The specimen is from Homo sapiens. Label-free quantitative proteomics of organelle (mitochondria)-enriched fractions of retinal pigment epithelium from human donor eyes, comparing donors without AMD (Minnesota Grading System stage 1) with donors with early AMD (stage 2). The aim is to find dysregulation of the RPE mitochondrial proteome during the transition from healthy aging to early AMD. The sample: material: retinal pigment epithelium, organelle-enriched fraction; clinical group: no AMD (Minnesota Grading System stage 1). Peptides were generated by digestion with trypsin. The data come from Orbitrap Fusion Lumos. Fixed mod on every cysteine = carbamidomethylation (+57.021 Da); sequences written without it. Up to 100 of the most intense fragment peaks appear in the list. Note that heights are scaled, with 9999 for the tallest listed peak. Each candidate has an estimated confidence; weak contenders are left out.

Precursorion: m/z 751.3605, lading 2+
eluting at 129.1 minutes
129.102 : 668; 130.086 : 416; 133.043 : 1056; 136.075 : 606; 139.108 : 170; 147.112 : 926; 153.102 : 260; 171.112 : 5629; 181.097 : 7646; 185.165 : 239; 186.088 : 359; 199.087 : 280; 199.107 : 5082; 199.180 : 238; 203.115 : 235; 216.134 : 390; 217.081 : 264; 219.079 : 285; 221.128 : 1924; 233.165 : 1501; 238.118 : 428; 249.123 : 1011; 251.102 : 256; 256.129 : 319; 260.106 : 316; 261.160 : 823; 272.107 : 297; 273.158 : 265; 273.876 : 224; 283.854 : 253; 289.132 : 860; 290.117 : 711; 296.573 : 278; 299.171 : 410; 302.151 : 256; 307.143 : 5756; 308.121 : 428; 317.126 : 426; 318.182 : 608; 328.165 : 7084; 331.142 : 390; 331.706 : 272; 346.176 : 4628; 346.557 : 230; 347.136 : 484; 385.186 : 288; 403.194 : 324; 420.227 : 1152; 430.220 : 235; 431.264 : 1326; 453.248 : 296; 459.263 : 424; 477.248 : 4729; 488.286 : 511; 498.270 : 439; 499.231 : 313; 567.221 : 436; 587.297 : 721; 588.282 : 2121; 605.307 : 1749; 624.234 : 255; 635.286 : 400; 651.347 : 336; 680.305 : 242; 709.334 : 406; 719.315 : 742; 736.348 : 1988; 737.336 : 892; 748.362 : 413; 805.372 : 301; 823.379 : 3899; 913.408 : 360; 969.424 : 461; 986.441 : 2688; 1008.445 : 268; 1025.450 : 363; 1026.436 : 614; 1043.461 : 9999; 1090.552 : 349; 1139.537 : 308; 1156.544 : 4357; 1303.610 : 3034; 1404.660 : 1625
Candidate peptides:
1) PTFLGYSMQGLCK (confident)
PTMs: only the fixed ones
Elemental formula: C67H104N16O19S2
Explained intensity: 89%
Cleavages seen: 12 of 12
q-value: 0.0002
Protein: Solute carrier family 25 member 3 (SLC25A3, Q00325)
Protein positions: 125-137
Taxon: Homo sapiens
Neutral mass: 1500.706 Da
Residues whose order the peaks leave open: none
Peaks accounted for: 147.112 y1+ | 307.143 y2+ | 420.227 y3+ | 477.248 y4+ | 605.307 y5+ | 736.348 y6+ | 823.379 y7+ | 986.441 y8+ | 1043.461 y9+ | 1156.544 y10+ | 1303.610 y11+ | 1404.660 y12+ | 199.107 b2+ | 346.176 b3+ | 459.263 b4+ | 129.102 y1-H2O+ | 130.086 y1-NH3+ | 289.132 y2-H2O+ | 290.117 y2-NH3+ | 588.282 y5-NH3+ | 719.315 y6-NH3+ | 805.372 y7-H2O+ | 969.424 y8-NH3+ | 1025.450 y9-H2O+ | 1026.436 y9-NH3+ | 181.097 b2-H2O+ | 328.165 b3-H2O+ | 498.270 b5-H2O+ | 748.362 b7-H2O+ | 1008.445 b9-NH3+ | 171.112 a2+ | 318.182 a3+ | 431.264 a4+ | 186.088 internal QG | 219.079 internal SM | 221.128 internal TF-CO | 233.165 internal FL-CO | 249.123 internal TF | 251.102 internal YS | 260.106 internal MQ | 261.160 internal FL | 299.171 internal QGL | 308.121 internal GYS | 317.126 internal MQG | 331.142 internal GLC | 347.136 internal SMQ | 133.043 Imm-C(cam) | 136.075 Imm-Y